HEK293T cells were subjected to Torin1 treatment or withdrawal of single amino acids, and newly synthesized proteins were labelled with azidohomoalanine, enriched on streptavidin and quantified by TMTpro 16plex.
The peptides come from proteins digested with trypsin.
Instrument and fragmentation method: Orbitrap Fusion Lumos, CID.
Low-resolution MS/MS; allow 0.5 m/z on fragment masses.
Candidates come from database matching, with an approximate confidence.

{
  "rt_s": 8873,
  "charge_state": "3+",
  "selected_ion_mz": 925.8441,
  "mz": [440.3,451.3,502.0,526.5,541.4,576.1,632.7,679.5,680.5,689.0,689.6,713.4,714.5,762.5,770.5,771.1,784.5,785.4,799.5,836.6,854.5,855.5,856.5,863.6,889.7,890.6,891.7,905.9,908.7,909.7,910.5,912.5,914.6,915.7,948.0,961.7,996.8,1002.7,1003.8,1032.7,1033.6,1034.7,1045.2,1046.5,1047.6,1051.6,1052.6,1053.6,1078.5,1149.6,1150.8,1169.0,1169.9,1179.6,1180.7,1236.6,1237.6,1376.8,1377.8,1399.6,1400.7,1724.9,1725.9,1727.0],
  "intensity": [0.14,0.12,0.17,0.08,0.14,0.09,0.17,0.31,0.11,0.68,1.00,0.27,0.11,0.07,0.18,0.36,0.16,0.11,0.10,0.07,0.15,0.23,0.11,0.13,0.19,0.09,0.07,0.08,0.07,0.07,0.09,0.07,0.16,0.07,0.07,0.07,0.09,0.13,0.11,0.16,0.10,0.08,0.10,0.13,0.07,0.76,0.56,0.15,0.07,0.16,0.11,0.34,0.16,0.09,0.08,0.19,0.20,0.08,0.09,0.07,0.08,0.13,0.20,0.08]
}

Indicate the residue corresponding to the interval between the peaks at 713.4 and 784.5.
A difference of 71.1 is observed; it matches alanine (A), residue mass 71.0.

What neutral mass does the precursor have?
It is 2774.510 Da, since (m/z − 1.00728) × 3 gives that value.

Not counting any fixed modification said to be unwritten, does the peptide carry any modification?
Yes. Modification(s): a TMTpro tag on the N-terminus.

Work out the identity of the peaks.
mz,ion
440.3,y4
502.0,b6(2+)
526.5,y11(2+)
541.4,y5
679.5,b3
680.5,b3 M+1
689.0,b9(2+)
713.4,y7
714.5,y7 M+1
770.5,b10(2+)
784.5,y8
855.5,y9
856.5,y9 M+1
889.7,b5
890.6,b5 M+1
996.8,b15(2+)
1002.7,b6
1051.6,y11
1052.6,y11 M+1
1149.6,b7
1150.8,b7 M+1
1169.0,b19(2+)
1179.6,y12
1180.7,y12 M+1
1236.6,y13
1376.8,b9
1399.6,y14
1724.9,b12

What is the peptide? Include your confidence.
[+304.2071]-NFLPILFNLYGQPVAAGDTPAPR
Probability correct: 0.99

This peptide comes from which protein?
RRP12-like protein (RRP12, Q5JTH9), residues 688 to 710.

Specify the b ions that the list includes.
b3, b5, b6, b7, b9, b10, b12, b15 and b19.

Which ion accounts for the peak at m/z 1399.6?
Identity of m/z 1399.6: y14 - the last 14 residues (YGQPVAAGDTPAPR), charge 1+.